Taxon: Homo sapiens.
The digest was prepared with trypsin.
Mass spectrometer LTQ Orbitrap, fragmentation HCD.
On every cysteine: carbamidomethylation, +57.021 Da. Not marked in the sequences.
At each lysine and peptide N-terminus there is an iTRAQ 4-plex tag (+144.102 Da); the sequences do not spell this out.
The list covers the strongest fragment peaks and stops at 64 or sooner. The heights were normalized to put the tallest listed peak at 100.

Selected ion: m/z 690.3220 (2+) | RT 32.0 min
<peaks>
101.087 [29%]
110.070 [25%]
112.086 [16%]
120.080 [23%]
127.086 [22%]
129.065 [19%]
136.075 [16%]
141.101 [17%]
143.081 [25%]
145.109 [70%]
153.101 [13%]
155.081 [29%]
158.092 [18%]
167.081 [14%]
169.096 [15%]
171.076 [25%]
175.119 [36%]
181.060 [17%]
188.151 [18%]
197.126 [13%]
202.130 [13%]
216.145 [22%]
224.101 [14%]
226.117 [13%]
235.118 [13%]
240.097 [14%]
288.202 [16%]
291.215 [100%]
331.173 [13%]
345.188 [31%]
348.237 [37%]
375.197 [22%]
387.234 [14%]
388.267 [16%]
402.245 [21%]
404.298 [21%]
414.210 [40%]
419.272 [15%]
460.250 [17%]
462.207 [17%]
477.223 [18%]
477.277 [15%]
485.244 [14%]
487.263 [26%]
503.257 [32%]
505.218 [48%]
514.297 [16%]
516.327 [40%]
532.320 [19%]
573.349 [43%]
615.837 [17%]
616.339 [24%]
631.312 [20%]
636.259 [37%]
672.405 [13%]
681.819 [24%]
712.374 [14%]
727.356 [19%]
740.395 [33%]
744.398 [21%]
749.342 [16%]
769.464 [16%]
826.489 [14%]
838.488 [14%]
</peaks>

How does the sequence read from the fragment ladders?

Converting the precursor at m/z 690.3220 (2+) to neutral mass gives 1378.629 Da.

y ions in order from the C-terminus, measured from water plus a proton (19.018):
y1 175.119: +156.101 = R
y3 375.197: +200.078 = maybe A + E; order not shown
y4 503.257: +128.060 = Q
y5 631.312: +128.055 = Q
y6 744.398: +113.086 = L/I
Interval from the last y ion to the full peptide (MH+): 635.24 = an unassigned stretch

b ions, from the N-terminus, starting at a proton (1.007):
b1 216.145: +215.138 = A with the terminal +144.10
b2 345.188: +129.043 = E
b3 505.218: +160.030 = C(+57.02)
b4 636.259: +131.041 = M
b5 749.342: +113.083 = L/I

Reading, N- to C-terminus: AECMLQQ{200.078}R (unresolved stretches are given as masses). L = Leu or Ile.

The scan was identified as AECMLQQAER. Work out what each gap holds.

200.078: AE, 200.080 by calculation
The whole peptide comes to 1378.646 Da, against 1378.629 measured.

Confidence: very likely, 90%
Fragment ions:
y1 +R 175.119
y3 +AE 375.197
y4 +Q 503.257
y5 +Q 631.312
y6 +L 744.398
b1 +A 216.145
b2 +E 345.188
b3 +C 505.218
b4 +M 636.259
b5 +L 749.342
y1-NH3 158.092
y4-H2O 485.244
a1 188.151
a3 477.223
precursor-NH3²⁺ 681.819
Imm-R-NH3 112.086
tag ion 145.109